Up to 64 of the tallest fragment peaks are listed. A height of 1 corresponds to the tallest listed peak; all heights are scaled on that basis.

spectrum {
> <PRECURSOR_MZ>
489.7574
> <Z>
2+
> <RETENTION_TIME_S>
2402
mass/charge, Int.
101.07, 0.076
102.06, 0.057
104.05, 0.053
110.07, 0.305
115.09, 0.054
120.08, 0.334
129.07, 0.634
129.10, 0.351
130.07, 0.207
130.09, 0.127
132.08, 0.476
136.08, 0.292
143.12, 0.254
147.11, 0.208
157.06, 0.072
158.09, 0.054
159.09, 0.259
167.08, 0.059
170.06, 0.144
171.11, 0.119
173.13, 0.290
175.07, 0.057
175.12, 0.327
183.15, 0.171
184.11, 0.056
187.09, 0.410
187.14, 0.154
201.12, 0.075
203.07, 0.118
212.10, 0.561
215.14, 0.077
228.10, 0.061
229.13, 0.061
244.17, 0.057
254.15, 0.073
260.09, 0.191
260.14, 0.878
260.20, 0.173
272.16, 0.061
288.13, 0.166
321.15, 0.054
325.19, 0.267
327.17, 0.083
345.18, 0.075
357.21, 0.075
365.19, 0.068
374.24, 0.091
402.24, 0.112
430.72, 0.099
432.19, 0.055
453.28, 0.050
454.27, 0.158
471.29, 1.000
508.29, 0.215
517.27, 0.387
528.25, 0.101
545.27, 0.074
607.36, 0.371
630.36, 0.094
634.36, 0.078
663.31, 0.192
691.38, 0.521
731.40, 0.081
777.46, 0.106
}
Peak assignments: [(147.11, "y1"), (260.20, "y2"), (374.24, "y3"), (471.29, "y4"), (634.36, "y5"), (691.38, "y6"), (288.13, "b2"), (129.10, "y1-H2O"), (130.09, "y1-NH3"), (357.21, "y3-NH3"), (453.28, "y4-H2O"), (454.27, "y4-NH3"), (430.72, "y7-NH3++"), (260.14, "a2"), (325.19, "PNL internal"), (432.19, "GYPN internal"), (136.08, "imm(Y)"), (159.09, "imm(W)")]
Sequence: TWGYPNLK
Match probability: 99%
Chemical formula: C47H67N11O12
Source protein: Large ribosomal subunit protein uL30 (RpL7, P32100)
Residues whose order the peaks leave open: T1-W2

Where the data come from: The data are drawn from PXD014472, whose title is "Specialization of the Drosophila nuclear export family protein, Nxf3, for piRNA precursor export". Organism(s): Drosophila melanogaster. Sample details: strain: w1118; material: ovary; genotype: wild type (control); time: 3-5 days old; treatment: Nxf3 immunoprecipitation; extract: anti-Nxf3 immunoprecipitate, on-bead trypsin digest. Enzyme: trypsin. The instrument in this experiment was Q Exactive HF; ions were fragmented by HCD.